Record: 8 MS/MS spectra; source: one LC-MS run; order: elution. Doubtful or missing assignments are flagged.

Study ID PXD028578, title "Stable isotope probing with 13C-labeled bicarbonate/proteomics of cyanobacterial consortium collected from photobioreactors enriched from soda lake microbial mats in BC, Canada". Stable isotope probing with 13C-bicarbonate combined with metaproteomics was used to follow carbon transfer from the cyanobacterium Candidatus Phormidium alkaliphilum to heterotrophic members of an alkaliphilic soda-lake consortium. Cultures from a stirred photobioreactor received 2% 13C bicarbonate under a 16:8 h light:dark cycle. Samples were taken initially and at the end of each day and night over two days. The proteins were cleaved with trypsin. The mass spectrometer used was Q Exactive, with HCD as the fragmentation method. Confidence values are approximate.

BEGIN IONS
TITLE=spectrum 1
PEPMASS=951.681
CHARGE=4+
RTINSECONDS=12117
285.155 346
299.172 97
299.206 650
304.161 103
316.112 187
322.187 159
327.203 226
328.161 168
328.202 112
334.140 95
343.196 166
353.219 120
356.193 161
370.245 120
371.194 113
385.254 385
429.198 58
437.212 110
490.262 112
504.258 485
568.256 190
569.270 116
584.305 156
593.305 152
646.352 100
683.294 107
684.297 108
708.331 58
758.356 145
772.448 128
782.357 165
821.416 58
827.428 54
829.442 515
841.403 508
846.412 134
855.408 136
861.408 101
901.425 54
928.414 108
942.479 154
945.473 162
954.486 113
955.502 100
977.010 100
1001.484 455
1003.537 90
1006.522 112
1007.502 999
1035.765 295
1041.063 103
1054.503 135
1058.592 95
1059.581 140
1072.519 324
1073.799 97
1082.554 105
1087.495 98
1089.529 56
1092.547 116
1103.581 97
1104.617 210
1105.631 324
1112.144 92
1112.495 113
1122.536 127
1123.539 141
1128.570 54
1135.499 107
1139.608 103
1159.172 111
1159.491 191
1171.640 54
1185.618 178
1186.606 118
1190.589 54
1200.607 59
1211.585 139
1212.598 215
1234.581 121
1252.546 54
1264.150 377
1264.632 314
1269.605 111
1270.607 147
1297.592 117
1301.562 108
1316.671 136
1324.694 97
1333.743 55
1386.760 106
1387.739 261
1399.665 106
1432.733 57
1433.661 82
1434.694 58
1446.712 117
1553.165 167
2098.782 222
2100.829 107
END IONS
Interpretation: IGGVAADLPYGWVDKC[+57.0215]EDFC[+57.0215]DYFDPKVDEYEK as its M+3 isotope, probability 0.90
Matched intensity: 23%
Order not fixed by the main ion series: I1-V4, A5-D7, L8-W12, V13-Y22, E29-K32
Peaks accounted for: 568.256 -> y4 | 683.294 -> y5 | 782.357 -> y6 | 304.161 -> y7+++ | 1007.502 -> y8 | 504.258 -> y8++ | 1122.536 -> y9 | 1269.605 -> y10 | 327.203 -> b4 | 584.305 -> b7 | 1200.607 -> b12 | 708.331 -> y11-NH3++ | 299.206 -> a4 | 684.297 -> y5 13C | 1123.539 -> y9 13C | 1270.607 -> y10 13C

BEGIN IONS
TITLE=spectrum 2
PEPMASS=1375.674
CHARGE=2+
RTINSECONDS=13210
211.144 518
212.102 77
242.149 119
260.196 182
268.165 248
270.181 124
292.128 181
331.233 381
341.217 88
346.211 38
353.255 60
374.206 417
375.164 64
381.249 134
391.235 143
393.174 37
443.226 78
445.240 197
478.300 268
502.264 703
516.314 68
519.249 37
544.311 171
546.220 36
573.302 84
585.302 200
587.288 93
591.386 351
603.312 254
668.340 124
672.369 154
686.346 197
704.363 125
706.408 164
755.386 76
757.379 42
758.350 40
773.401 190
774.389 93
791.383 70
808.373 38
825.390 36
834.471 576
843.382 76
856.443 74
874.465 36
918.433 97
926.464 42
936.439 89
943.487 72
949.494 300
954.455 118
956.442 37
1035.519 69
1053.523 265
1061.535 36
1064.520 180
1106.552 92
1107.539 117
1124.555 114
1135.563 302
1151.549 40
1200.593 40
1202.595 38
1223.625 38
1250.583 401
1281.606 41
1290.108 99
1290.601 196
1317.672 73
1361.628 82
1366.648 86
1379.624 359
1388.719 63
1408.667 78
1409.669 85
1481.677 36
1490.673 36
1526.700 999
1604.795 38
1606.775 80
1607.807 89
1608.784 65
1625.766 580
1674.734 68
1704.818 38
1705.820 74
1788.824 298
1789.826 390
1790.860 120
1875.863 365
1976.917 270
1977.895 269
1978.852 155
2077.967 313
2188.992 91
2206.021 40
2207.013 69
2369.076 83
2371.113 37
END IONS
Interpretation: AVPIYQTTSYVFEDADDGADLFALK as its M+1 isotope, probability 0.99
Matched intensity: 71%
Order not fixed by the main ion series: A1-V2, G18-A19, L24-K25
Peaks accounted for: 260.196 -> y2 | 331.233 -> y3 | 478.300 -> y4 | 591.386 -> y5 | 706.408 -> y6 | 834.471 -> y8 | 949.494 -> y9 | 1064.520 -> y10 | 1135.563 -> y11 | 1250.583 -> y12 | 1379.624 -> y13 | 1526.700 -> y14 | 1625.766 -> y15 | 1788.824 -> y16 | 1875.863 -> y17 | 1976.917 -> y18 | 2077.967 -> y19 | 2206.021 -> y20 | 2369.076 -> y21 | 1290.108 -> y23++ | 268.165 -> b3 | 381.249 -> b4 | 544.311 -> b5 | 672.369 -> b6 | 874.465 -> b8 | 1124.555 -> b10 | 1223.625 -> b11 | 1361.628 -> y13-H2O | 2188.992 -> y20-NH3 | 1281.606 -> y23-NH3++ | 856.443 -> b8-H2O | 943.487 -> b9-H2O | 1106.552 -> b10-H2O | 1107.539 -> b10-NH3 | 353.255 -> a4 | 516.314 -> a5 | 1366.648 -> precursor-NH3++ | 211.144 -> internal PI | 292.128 -> internal YQ | 374.206 -> internal PIY | 375.164 -> internal YQT-H2O | 393.174 -> internal YQT | 502.264 -> internal PIYQ | 603.312 -> internal PIYQT | 704.363 -> internal PIYQTT | 1290.601 -> y23++ 13C | 1789.826 -> y16 13C | 2207.013 -> y20 13C

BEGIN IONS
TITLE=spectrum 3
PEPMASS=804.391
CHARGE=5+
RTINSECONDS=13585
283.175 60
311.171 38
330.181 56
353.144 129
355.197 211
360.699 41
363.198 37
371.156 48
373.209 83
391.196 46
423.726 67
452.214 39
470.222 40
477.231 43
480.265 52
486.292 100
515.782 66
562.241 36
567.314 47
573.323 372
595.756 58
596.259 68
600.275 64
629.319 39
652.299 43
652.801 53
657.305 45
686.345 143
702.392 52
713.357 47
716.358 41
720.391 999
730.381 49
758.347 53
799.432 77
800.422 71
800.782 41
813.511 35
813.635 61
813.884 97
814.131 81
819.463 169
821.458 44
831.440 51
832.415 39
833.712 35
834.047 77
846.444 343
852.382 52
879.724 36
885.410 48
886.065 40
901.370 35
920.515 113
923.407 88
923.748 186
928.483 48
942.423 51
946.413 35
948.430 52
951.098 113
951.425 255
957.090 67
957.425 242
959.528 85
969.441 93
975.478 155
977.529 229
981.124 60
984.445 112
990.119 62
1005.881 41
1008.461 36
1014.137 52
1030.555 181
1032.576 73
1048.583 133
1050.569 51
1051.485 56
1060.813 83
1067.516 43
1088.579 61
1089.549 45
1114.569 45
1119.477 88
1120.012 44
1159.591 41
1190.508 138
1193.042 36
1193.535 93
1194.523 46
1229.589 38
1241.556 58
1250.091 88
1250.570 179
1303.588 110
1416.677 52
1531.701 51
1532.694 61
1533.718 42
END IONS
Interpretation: DVGFTHEDFAALLDKYDYHFNPGDTVAGTVFSIEPK as its M+2 isotope, probability 0.85; alternatively DVGFTHEDFAALLDKYDYHFN[+0.9840]PGDTVAGTVFSIEPK as its M+1 isotope, probability 0.15
A deamidated peptide is hard to tell from a heavier isotope of the unmodified one.
Matched intensity: 55%
Order not fixed by the main ion series: D1-H6, E7-D8, F9-A10, K15-D17, Y18-F20, P22-D24, E34-K36
Peaks accounted for for the first candidate: 373.209 -> y3 | 486.292 -> y4 | 573.323 -> y5 | 720.391 -> y6 | 360.699 -> y6++ | 819.463 -> y7 | 920.515 -> y8 | 977.529 -> y9 | 1048.583 -> y10 | 657.305 -> b6 | 901.370 -> b8 | 1119.477 -> b10 | 1190.508 -> b11 | 595.756 -> b11++ | 1303.588 -> b12 | 652.299 -> b12++ | 1416.677 -> b13 | 1531.701 -> b14 | 969.441 -> b17++ | 1193.042 -> b20++ | 833.712 -> b21+++ | 923.407 -> b24+++ | 957.090 -> b25+++ | 990.119 -> b26+++ | 355.197 -> y3-H2O | 702.392 -> y6-H2O | 959.528 -> y9-H2O | 480.265 -> y9-H2O++ | 1030.555 -> y10-H2O | 515.782 -> y10-H2O++ | 1241.556 -> b21-NH3++ | 371.156 -> internal PGDT | 470.222 -> internal PGDTV | 477.231 -> internal FSIE | 562.241 -> internal YHFN | 596.259 -> b11++ 13C | 652.801 -> b12++ 13C | 834.047 -> b21+++ 13C | 923.748 -> b24+++ 13C | 957.425 -> b25+++ 13C | 1193.535 -> b20++ 13C | 1532.694 -> b14 13C

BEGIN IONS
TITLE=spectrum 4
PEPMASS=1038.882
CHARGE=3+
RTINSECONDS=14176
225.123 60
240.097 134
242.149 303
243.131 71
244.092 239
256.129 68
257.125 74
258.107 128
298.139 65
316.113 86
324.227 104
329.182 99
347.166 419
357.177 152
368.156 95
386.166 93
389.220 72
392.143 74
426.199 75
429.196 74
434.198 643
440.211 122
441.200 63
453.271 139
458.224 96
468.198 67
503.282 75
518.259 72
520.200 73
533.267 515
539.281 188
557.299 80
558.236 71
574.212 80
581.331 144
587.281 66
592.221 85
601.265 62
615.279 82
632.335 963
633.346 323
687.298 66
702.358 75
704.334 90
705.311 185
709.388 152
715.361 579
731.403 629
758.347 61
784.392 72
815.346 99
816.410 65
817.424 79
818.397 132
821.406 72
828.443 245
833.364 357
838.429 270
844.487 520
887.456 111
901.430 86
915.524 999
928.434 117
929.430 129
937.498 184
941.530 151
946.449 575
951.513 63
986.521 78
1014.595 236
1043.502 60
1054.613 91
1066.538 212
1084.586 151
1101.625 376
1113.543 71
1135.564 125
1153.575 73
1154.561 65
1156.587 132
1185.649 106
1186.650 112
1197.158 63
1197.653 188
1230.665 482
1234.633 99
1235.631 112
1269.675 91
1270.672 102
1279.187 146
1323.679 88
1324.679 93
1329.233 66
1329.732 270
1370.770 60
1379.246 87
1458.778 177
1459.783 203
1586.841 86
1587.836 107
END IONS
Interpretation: DAGLTVYPVAEAAEKADLIMILLPDEVQK as its M+2 isotope, probability 0.90
Matched intensity: 16%
Order not fixed by the main ion series: D1-G3, P8-I19, P24-D25, E26-K29
Peaks accounted for: 503.282 -> y4 | 715.361 -> y6 | 828.443 -> y7 | 941.530 -> y8 | 1054.613 -> y9 | 1185.649 -> y10 | 1197.158 -> y22++ | 244.092 -> b3 | 357.177 -> b4 | 458.224 -> b5 | 557.299 -> b6 | 1269.675 -> y23-H2O++ | 440.211 -> b5-H2O | 539.281 -> b6-H2O | 329.182 -> a4 | 1186.650 -> y10 13C | 1197.653 -> y22++ 13C

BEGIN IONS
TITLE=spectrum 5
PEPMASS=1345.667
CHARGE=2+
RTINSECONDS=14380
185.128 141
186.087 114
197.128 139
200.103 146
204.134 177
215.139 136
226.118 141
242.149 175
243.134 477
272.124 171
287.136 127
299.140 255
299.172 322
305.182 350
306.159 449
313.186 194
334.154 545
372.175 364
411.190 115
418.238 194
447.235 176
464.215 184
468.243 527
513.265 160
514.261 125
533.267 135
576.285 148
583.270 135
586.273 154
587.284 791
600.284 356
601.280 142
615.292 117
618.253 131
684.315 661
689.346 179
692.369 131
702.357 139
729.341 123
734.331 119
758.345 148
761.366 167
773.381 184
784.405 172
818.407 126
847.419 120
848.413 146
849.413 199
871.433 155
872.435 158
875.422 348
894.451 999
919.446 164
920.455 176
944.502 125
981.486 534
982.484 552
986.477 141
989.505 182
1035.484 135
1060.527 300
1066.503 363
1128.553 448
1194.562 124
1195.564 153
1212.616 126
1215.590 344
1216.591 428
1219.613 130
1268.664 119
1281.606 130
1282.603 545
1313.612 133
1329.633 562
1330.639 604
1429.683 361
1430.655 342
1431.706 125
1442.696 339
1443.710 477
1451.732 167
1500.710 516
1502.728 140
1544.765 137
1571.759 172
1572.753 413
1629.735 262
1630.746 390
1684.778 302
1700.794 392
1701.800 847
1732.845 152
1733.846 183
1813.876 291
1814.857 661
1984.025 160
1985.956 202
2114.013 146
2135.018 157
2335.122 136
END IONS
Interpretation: WFLEEGLIEELNSFSPITDYTGK as its M+2 isotope, probability 0.99
Matched intensity: 43%
Order not fixed by the main ion series: W1-F2, E5-L7, P16-I17, G22-K23
Peaks accounted for: 204.134 -> y2 | 305.182 -> y3 | 468.243 -> y4 | 583.270 -> y5 | 684.315 -> y6 | 894.451 -> y8 | 981.486 -> y9 | 1128.553 -> y10 | 1215.590 -> y11 | 1329.633 -> y12 | 1442.696 -> y13 | 1571.759 -> y14 | 1700.794 -> y15 | 1813.876 -> y16 | 334.154 -> b2 | 447.235 -> b3 | 576.285 -> b4 | 875.422 -> b7 | 306.159 -> a2 | 372.175 -> internal LEE | 982.484 -> y9 13C | 1216.591 -> y11 13C | 1330.639 -> y12 13C | 1443.710 -> y13 13C | 1572.753 -> y14 13C | 1701.800 -> y15 13C

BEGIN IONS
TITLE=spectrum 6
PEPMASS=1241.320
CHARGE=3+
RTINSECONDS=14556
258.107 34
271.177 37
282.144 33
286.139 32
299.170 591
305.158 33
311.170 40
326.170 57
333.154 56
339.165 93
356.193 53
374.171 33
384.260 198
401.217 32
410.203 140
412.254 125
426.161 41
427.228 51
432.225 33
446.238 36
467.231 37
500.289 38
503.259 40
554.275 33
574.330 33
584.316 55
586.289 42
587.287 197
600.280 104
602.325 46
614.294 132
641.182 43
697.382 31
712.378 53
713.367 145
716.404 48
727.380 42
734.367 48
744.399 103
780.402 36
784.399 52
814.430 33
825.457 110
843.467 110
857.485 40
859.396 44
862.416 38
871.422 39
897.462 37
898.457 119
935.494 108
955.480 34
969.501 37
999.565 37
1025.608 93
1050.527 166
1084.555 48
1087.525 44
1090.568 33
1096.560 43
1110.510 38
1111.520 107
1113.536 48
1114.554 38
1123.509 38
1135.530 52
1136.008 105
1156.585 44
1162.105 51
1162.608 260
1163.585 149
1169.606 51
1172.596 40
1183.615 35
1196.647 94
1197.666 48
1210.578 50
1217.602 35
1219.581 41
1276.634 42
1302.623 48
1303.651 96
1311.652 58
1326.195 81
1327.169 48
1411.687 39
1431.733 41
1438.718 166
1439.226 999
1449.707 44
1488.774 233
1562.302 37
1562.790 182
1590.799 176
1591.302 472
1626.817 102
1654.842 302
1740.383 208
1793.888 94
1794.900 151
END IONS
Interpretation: IQGIGAGFVPEVLDTSLIDEVVTVTDDEAIAYGRR as its M+3 isotope, probability 0.60; alternatively anything else, probability 0.40
Peaks accounted for: 935.494 -> y8 | 1050.527 -> y9 | 1793.888 -> y16 | 897.462 -> y16++ | 1438.718 -> y26++ | 299.170 -> b3 | 412.254 -> b4 | 744.399 -> b8 | 843.467 -> b9 | 1449.707 -> y13-NH3 | 1210.578 -> y22-H2O++ | 1794.900 -> y34-NH3++ | 282.144 -> b3-NH3 | 727.380 -> b8-NH3 | 825.457 -> b9-H2O | 271.177 -> a3 | 384.260 -> a4 | 716.404 -> a8 | 326.170 -> internal VPE | 333.154 -> internal GAGF | 356.193 -> internal QGIG | 401.217 -> internal GFVP | 554.275 -> internal PEVLD | 1439.226 -> y26++ 13C

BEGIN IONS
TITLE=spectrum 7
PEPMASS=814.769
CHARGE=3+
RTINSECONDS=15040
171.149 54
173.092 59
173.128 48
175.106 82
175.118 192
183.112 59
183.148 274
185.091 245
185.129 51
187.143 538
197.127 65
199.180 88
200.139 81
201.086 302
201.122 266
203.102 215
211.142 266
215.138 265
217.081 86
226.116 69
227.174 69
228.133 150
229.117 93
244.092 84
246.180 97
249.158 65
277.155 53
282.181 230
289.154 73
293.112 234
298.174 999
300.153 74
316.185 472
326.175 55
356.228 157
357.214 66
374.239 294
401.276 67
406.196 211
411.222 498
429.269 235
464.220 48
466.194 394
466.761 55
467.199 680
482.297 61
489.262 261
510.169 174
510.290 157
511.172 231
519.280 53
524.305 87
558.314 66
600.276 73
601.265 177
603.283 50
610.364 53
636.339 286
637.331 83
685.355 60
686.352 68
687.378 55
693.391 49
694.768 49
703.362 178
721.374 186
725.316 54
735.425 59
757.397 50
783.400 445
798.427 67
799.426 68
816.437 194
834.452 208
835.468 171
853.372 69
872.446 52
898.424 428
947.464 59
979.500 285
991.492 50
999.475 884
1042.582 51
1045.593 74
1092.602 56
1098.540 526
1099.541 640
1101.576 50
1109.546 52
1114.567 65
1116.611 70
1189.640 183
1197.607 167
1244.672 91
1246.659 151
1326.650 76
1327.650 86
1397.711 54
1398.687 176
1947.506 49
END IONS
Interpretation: TTLIYELPLAEVVTDFFDQVK as its M+1 isotope, probability 0.99
Matched intensity: 49%
Order not fixed by the main ion series: Y5-E6, P8-A10, V20-K21
Peaks accounted for: 246.180 -> y2 | 374.239 -> y3 | 489.262 -> y4 | 783.400 -> y6 | 898.424 -> y7 | 999.475 -> y8 | 1098.540 -> y9 | 1197.607 -> y10 | 1326.650 -> y11 | 203.102 -> b2 | 316.185 -> b3 | 429.269 -> b4 | 721.374 -> b6 | 834.452 -> b7 | 1244.672 -> b11 | 356.228 -> y3-H2O | 357.214 -> y3-NH3 | 185.091 -> b2-H2O | 298.174 -> b3-H2O | 703.362 -> b6-H2O | 175.106 -> a2 | 401.276 -> a4 | 282.181 -> internal PLA | 300.153 -> internal AEV | 406.196 -> internal IYE | 411.222 -> internal PLAE | 510.290 -> internal PLAEV | 519.280 -> internal LIYE | 1099.541 -> y9 13C | 1327.650 -> y11 13C

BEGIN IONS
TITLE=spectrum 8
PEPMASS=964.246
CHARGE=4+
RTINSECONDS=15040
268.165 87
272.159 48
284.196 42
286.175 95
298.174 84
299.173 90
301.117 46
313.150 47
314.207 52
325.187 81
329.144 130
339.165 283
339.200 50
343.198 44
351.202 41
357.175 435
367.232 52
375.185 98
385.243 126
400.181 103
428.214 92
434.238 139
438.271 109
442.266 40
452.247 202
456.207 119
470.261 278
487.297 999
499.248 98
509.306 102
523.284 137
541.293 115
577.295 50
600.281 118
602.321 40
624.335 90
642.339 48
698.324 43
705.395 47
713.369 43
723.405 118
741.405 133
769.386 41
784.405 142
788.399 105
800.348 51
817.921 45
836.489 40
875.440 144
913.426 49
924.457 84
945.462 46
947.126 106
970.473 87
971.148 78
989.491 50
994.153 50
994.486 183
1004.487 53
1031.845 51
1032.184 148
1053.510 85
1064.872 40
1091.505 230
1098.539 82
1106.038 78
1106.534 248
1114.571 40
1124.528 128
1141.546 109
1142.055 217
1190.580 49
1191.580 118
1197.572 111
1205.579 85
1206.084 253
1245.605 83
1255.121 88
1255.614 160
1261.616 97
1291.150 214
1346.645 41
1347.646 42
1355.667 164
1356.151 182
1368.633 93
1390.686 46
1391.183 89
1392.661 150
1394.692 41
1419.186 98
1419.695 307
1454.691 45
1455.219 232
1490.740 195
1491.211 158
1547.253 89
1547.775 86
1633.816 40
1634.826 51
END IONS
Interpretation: ATTTIATVLAAGAEAVQAFSDIDKLMAVSESWDPSKR as its M+3 isotope, probability 0.80; alternatively ATTTIATVLAAGAEAVQ[+0.9840]AFSDIDKLMAVSESWDPSKR as its M+2 isotope, probability 0.15
A deamidated peptide is hard to tell from a heavier isotope of the unmodified one.
Peaks accounted for for the first candidate: 487.297 -> y4 | 602.321 -> y5 | 788.399 -> y6 | 875.440 -> y7 | 1004.487 -> y8 | 1091.505 -> y9 | 1190.580 -> y10 | 1261.616 -> y11 | 1392.661 -> y12 | 1633.816 -> y14 | 1106.038 -> y19++ | 1141.546 -> y20++ | 1205.579 -> y21++ | 1255.121 -> y22++ | 1390.686 -> y25++ | 1419.186 -> y26++ | 1454.691 -> y27++ | 375.185 -> b4 | 1346.645 -> y24-NH3++ | 357.175 -> b4-H2O | 470.261 -> b5-H2O | 541.293 -> b6-H2O | 642.339 -> b7-H2O | 741.405 -> b8-H2O | 268.165 -> internal TIA-H2O | 272.159 -> internal ATV | 284.196 -> internal VLA | 286.175 -> internal TIA | 299.173 -> internal AVQ | 314.207 -> internal TVL | 329.144 -> internal AGAE | 385.243 -> internal IATV | 428.214 -> internal EAVQ | 1106.534 -> y19++ 13C | 1142.055 -> y20++ 13C | 1191.580 -> y10 13C | 1206.084 -> y21++ 13C | 1255.614 -> y22++ 13C | 1391.183 -> y25++ 13C | 1419.695 -> y26++ 13C | 1634.826 -> y14 13C